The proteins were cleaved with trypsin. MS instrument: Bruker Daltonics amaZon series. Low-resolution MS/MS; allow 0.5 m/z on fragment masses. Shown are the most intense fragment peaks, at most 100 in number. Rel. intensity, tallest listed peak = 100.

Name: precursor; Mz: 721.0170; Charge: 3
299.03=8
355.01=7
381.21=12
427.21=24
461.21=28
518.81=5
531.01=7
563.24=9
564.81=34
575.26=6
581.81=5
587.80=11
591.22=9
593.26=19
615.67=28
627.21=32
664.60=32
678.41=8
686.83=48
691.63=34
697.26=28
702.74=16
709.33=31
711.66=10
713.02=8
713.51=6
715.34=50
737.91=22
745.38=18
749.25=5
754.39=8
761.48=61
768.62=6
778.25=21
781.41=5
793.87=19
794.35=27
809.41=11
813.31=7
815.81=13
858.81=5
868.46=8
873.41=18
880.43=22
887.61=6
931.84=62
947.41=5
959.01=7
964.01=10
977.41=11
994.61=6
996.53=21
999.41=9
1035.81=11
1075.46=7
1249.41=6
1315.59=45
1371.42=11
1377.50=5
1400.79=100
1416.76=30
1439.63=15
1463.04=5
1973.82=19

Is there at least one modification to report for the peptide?
None.

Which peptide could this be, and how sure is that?
AVQFEIGWGHQFPAGEEMK (prob. 99%)

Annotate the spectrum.
1400.79 [b12] | 931.84 [y16++] | 761.48 [y7] | 715.34 [parent-H2O+++] | 627.21 [b11++] | 664.60 [y6 or y17+++] | 1416.76 [y12] | 794.35 [y14++] | 593.26 [y5] | 745.38 [b7] | 381.21 [y7++] | 563.24 [b10++] | 999.41 [b18-H2O++ or b18-NH3++] | 813.31 [b15++] | 518.81 [y9++] | 858.81 [y15++]